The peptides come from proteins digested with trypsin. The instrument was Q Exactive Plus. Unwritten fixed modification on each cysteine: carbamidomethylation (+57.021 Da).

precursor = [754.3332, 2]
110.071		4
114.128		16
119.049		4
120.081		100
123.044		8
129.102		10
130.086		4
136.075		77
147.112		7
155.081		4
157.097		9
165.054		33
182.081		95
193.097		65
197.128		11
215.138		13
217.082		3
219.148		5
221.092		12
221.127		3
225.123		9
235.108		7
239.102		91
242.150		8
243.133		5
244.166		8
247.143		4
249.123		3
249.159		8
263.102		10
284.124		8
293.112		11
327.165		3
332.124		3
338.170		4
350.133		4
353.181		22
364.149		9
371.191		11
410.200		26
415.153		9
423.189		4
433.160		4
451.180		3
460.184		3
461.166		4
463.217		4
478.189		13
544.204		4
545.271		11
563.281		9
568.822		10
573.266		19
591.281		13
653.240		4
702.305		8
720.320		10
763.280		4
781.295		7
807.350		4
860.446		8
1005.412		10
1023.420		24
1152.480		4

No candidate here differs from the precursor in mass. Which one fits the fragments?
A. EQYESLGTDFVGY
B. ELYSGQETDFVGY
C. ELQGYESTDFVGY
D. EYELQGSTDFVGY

Choice C, ELQGYESTDFVGY. Matching b and y ions: 5 for A, 6 for B, 9 for C and 7 for D.

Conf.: confident, 99%
Peaks accounted for: 182.081 = y_1 | 239.102 = y_2 | 338.170 = y_3 | 243.133 = b_2 | 371.191 = b_3 | 591.281 = b_5 | 720.320 = b_6 | 807.350 = b_7 | 1023.420 = b_9 | 221.092 = y_2-H2O | 225.123 = b_2-H2O | 353.181 = b_3-H2O | 410.200 = b_4-H2O | 573.266 = b_5-H2O | 702.305 = b_6-H2O | 1005.412 = b_9-H2O | 1152.480 = b_10-H2O | 215.138 = a_2 | 563.281 = a_5 | 129.102 = internal VG-CO | 157.097 = internal VG | 217.082 = internal ES | 219.148 = internal FV-CO | 235.108 = internal DF-CO | 242.150 = internal LQ | 247.143 = internal FV | 263.102 = internal DF | 293.112 = internal YE | 332.124 = internal GYE-H2O | 350.133 = internal GYE | 364.149 = internal TDF | 451.180 = internal STDF | 463.217 = internal TDFV | 478.189 = internal QGYE | 120.081 = imm. F | 136.075 = imm. Y